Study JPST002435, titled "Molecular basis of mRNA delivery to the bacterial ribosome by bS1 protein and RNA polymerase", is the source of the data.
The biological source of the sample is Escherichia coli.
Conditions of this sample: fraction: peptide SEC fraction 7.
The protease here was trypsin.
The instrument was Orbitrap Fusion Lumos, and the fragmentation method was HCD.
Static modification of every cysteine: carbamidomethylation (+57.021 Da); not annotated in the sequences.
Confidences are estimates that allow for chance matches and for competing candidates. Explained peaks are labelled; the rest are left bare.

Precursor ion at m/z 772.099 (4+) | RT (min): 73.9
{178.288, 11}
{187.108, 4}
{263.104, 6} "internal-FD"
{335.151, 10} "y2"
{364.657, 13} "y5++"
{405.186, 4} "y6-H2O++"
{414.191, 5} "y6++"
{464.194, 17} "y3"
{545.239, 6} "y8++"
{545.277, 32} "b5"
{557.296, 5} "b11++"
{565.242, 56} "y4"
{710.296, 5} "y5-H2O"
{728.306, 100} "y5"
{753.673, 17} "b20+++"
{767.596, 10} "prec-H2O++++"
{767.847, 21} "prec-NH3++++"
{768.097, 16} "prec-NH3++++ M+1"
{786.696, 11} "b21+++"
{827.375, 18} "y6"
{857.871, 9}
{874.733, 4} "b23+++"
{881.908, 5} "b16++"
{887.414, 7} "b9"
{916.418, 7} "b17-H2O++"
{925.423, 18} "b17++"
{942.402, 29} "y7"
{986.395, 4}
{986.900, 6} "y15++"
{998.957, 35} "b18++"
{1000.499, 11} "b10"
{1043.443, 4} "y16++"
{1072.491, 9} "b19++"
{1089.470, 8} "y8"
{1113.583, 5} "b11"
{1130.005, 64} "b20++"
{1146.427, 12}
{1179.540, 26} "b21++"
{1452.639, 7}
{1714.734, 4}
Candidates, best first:
1. KDAMVPMGGLLCMKDDSFFDVYTECR, 99%
Modifications: only the fixed ones; Calculated mass: 3084.3523 Da; Backbone bonds with an ion: 13 of 25; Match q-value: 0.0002; Organism: Escherichia coli; Observed mass: 3084.367 Da; Order not shown by the fragments: K1-V5, P6-G9, C12-D16, C25-R26